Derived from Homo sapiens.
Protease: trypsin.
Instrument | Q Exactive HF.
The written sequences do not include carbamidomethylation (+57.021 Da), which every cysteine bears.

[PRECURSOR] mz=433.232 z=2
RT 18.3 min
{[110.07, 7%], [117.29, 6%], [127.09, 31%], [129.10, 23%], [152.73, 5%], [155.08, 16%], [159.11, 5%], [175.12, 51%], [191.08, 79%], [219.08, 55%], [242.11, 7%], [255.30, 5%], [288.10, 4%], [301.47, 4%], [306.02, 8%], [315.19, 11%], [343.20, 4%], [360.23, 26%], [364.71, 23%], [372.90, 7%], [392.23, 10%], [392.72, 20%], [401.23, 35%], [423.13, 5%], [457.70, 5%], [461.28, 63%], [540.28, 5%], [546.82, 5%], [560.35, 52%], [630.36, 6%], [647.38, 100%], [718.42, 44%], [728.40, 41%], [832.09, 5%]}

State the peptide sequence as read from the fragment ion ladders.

The precursor's neutral mass is 864.449 Da, given m/z 433.232 and charge 2+.

The y ions, taken from the C-terminus, build up from water plus a proton (19.018):
y1 175.12: +156.10 = R
y3 360.23: +185.11 = a gap that may be G + K (this step gives no order)
y4 461.28: +101.05 = T
y5 560.35: +99.07 = V
y6 647.38: +87.03 = S
y7 718.42: +71.04 = A
Gap from the last y ion to MH+: 147.04 = M(+15.99)

Combined: M(ox)ASVT{185.11}R. These steps give only the mass of each gap.

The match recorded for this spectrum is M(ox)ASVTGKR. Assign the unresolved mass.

- GK: calculated 185.116, observed 185.11
The peptide's calculated mass is 864.449 Da.

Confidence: confident
Fragment ions: 155.08 -> b2-CH4SO+, 175.12 -> y1+, 191.08 -> a2+, 219.08 -> b2+, 242.11 -> b3-CH4SO+, 288.10 -> b3-H2O+, 315.19 -> y6-H2O++, 360.23 -> y3+, 401.23 -> p-CH4SO++, 461.28 -> y4+, 560.35 -> y5+, 630.36 -> y6-NH3+, 647.38 -> y6+, 718.42 -> y7+